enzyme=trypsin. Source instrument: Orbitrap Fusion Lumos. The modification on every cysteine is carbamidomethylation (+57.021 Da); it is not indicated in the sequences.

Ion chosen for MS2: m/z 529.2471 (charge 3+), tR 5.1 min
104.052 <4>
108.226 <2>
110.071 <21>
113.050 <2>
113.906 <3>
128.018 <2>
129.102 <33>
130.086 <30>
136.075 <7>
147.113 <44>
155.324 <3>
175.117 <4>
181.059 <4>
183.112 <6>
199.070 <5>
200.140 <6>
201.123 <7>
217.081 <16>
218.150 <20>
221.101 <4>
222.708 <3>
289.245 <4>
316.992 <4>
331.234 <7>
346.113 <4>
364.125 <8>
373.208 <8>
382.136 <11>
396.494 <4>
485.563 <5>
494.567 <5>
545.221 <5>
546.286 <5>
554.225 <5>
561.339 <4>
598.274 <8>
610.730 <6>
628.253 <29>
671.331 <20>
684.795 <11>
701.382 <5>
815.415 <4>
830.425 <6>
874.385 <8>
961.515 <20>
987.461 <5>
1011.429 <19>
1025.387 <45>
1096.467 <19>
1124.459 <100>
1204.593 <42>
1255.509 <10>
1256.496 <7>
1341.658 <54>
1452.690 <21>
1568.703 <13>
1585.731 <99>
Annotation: 147.113 (y1+ +K), 218.150 (y2+ +A), 331.234 (y3+ +L), 561.339 (y5+ +VM), 961.515 (y8+ +ERD), 1204.593 (y10+ +NE), 1341.658 (y11+ +H), 671.331 (y11++), 382.136 (b3+ +DEH), 1025.387 (b8+), 1124.459 (b9+ +V), 1255.509 (b10+ +M), 628.253 (b10++), 684.795 (b11++ +L), 129.102 (y1-H2O+), 130.086 (y1-NH3+), 200.140 (y2-H2O+), 201.123 (y2-NH3+), 1452.690 (y12-H2O+), 364.125 (b3-H2O+), 554.225 (b9-NH3++), 217.081 (a2+), 1096.467 (a9+), 1585.731 (precursor+), 104.052 (imm. M), 110.071 (imm. H)
Sequence: DEHNEERDVMLAK, firm
Theoretical neutral mass: 1584.7202 Da | Error: -0.5 ppm | Intensity explained: 80% | Backbone bonds with an ion: 8 of 12 | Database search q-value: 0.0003 | Precursor neutral mass: 1584.719 Da | Residues the ladder does not order: D1-E2, N4-E5, E6-D8